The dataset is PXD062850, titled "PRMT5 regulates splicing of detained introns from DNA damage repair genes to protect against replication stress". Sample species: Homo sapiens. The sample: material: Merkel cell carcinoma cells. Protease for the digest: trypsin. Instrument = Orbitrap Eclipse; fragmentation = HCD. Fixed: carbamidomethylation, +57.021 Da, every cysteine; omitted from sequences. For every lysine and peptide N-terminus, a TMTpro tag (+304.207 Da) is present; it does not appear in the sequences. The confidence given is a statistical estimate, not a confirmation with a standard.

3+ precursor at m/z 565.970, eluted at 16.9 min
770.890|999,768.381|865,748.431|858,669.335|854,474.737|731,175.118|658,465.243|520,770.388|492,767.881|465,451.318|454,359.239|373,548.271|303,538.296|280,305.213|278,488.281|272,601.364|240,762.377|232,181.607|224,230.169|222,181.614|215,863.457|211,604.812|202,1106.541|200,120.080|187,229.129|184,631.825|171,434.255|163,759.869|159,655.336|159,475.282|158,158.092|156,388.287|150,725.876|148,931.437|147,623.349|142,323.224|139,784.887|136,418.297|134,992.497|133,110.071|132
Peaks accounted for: 175.118 = y1; 359.239 = y3; 488.281 = y4; 601.364 = y5; 748.431 = y6; 863.457 = y7; 992.497 = y8; 1106.541 = y9; 631.825 = y10²⁺; 434.255 = b1; 474.737 = b5²⁺; 548.271 = b6²⁺; 604.812 = b7²⁺; 669.335 = b8²⁺; 725.876 = b9²⁺; 158.092 = y1-NH3; 229.129 = y2-NH3; 931.437 = b5-NH3; 120.080 = imm F; 305.213 = tag ion
Ranked matches:
1. ERNEDFIEIAR, 99%
Modified residues: only the fixed ones
Elemental formula: C67[13C]7H119N19[15N]2O24
Monoisotopic mass: 1694.8912 Da
Order not fixed by the main ion series: none